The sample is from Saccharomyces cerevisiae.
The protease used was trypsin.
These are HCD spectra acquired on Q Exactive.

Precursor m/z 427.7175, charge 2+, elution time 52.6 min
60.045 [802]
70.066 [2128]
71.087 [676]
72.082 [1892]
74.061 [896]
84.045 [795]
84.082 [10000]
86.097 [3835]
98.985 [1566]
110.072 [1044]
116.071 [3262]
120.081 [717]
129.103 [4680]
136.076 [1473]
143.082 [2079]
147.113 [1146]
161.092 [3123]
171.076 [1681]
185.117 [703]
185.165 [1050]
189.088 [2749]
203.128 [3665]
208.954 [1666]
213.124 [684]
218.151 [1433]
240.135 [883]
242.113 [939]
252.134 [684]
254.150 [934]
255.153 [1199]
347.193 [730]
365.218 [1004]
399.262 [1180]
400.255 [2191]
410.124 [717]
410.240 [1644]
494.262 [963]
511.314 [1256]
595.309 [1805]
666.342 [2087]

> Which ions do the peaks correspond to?
mz,ion
147.113,y1 +K
218.151,y2 +A
347.193,y3 +E
494.262,y4 +F
595.309,y5 +T
666.342,y6 +A
189.088,b2 +ST
129.103,y1-H2O
171.076,b2-H2O
242.113,b3-H2O
60.045,a1
161.092,a2
74.061,immonium T
84.045,immonium E-H2O
84.082,immonium K-NH3
120.081,immonium F

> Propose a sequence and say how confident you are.
1. STATFEAK (firm)